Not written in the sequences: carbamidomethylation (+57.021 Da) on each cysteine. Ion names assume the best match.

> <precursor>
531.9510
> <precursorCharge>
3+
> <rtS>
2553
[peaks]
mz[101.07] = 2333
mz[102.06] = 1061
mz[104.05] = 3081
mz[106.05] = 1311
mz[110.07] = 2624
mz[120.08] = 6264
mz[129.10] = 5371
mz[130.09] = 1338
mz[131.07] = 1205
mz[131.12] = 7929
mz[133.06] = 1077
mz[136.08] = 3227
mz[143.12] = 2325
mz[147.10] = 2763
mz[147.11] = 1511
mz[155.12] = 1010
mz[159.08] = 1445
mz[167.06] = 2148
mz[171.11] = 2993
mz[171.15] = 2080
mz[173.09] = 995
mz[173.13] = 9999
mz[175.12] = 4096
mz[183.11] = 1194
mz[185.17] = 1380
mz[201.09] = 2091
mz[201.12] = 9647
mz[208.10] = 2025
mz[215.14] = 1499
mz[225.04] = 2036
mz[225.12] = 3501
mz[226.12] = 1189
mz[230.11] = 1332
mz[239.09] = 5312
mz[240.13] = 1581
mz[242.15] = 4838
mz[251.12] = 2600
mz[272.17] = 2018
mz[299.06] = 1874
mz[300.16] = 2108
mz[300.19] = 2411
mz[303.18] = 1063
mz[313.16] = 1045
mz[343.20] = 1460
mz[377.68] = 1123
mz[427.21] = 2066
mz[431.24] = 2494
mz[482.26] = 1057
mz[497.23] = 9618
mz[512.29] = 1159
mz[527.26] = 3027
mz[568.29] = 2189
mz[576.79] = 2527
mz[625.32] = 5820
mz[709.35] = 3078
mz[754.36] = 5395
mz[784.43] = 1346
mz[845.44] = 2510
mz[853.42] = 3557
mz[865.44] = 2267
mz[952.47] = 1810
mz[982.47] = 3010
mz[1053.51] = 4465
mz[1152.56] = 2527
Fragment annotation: y1 +R at 175.12, y2 +Q at 303.18, y3 +Q at 431.24, y4 +H at 568.29, y5 +G at 625.32, y5²⁺ at 313.16, y6 +E at 754.36, y6²⁺ at 377.68, y7 +V at 853.42, y7²⁺ at 427.21, y8 +E at 982.47, y9 +A at 1053.51, y9²⁺ at 527.26, y10 +V at 1152.56, y10²⁺ at 576.79, b2 +LQ at 242.15, b3 +T at 343.20, b2-NH3 at 225.12, internal VAE at 300.16, internal TVV at 300.19, Imm-Q at 101.07, Imm-E at 102.06, Imm-H at 110.07
Leading candidate: LQTVVAEVEGHQQR, very high, 99%
Mods: none
Chemical formula: C67H112N22O23
Monoisotopic mass: 1592.8271 Da
Precursor mass error: +2.6 ppm
Intensity explained: 36%
Cleavages seen: 12 of 13
Observed mass: 1592.831 Da

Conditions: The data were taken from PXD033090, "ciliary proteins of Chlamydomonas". The biological material was derived from Chlamydomonas reinhardtii. Recorded for this sample: strain: 21gr (CC-1690, mt+); genotype: wild type; material: cilia. Protein cleavage by trypsin. Which instrument and fragmentation? Q Exactive HF and HCD.